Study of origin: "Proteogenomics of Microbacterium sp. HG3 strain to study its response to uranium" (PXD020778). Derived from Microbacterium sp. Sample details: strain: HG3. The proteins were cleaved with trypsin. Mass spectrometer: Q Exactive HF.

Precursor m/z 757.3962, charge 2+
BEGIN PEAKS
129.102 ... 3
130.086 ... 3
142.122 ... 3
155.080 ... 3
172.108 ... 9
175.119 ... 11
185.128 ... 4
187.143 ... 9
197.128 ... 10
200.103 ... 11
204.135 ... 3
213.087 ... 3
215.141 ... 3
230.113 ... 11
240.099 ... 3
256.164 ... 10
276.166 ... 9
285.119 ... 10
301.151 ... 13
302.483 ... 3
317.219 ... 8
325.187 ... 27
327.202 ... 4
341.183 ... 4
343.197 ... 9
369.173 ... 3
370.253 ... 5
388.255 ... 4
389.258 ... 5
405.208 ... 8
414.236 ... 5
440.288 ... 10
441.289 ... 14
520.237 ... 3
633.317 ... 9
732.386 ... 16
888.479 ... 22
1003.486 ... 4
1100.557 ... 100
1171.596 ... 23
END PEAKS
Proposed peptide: ITQAPDGVVIDETR - very high, 99%
Mods: none
Formula: C64H108N18O24
Error: -0.4 ppm
Backbone bonds with an ion: 10 of 13
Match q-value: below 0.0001
Residues whose order the peaks leave open: I1-T2, P5-D6, G7-V8
Assignments: 175.119 y1 +R; 276.166 y2 +T; 405.208 y3 +E; 520.237 y4 +D; 633.317 y5 +I; 732.386 y6 +V; 888.479 y8 +GV; 1100.557 y10 +PD; 1171.596 y11 +A; 215.141 b2 +IT; 343.197 b3 +Q; 414.236 b4 +A; 197.128 b2-H2O; 325.187 b3-H2O; 187.143 a2; 172.108 int QA-CO; 200.103 int QA; 213.087 int PD; 230.113 int TQ; 256.164 int GVV; 301.151 int TQA; 369.173 int PDGV